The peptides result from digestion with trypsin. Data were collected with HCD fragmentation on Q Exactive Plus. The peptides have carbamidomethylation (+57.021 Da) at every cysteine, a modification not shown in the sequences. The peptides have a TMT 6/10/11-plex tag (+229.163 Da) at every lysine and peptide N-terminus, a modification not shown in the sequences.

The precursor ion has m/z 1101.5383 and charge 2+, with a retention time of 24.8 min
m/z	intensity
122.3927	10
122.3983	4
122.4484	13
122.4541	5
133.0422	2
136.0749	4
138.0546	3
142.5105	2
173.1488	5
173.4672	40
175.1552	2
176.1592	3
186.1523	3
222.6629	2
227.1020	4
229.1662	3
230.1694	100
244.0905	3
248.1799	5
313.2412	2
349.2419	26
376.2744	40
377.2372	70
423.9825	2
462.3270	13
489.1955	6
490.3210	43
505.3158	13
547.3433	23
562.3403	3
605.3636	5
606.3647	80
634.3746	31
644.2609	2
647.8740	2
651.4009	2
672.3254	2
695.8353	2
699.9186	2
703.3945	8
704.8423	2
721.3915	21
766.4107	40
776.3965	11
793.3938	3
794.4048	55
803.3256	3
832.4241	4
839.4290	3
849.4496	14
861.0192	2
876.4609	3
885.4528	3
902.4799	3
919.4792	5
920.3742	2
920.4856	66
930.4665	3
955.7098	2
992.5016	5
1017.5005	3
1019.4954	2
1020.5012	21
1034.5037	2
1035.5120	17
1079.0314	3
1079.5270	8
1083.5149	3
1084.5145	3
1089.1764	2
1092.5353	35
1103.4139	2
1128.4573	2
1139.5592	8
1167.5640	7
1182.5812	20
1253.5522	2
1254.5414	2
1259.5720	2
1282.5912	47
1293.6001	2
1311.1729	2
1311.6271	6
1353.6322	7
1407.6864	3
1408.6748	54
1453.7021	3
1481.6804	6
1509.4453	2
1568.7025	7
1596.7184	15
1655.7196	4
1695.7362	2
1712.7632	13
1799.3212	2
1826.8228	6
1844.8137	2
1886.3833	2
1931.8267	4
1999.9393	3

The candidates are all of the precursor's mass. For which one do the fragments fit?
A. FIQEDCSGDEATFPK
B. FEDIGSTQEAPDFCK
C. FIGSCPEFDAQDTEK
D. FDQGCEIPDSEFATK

The peptide is FIGSCPEFDAQDTEK (C).

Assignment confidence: 99%
Fragment ions: 230.1694 whole tag; 606.3647 y3; 377.2372 b1; 920.4856 y6; 794.4048 b5; 1408.6748 y10; 1282.5912 b9; 490.3210 b2; 766.4107 a5; 376.2744 y1; 1092.5353 precursor-18^2; 634.3746 b4; 349.2419 a1; 547.3433 b3; 721.3915 y4; 1020.5012 b7; 1182.5812 y8; 1035.5120 y7; 1596.7184 b12; 849.4496 y5; 505.3158 y2; 462.3270 a2; 1712.7632 y13; 776.3965 b5-18; 1353.6322 b10; 1167.5640 b8; 1568.7025 y11; 489.1955 int. PEFD; 1311.6271 y9; 1481.6804 b11; 992.5016 a7; 832.4241 y5-17; 227.1020 int. PE; 1453.7021 a11; 1017.5005 y7-18; 902.4799 y6-18; 244.0905 int. QD; 704.8423 y10^2; 133.0422 Imm-C(cam); 1695.7362 y13-17; 695.8353 y10-18^2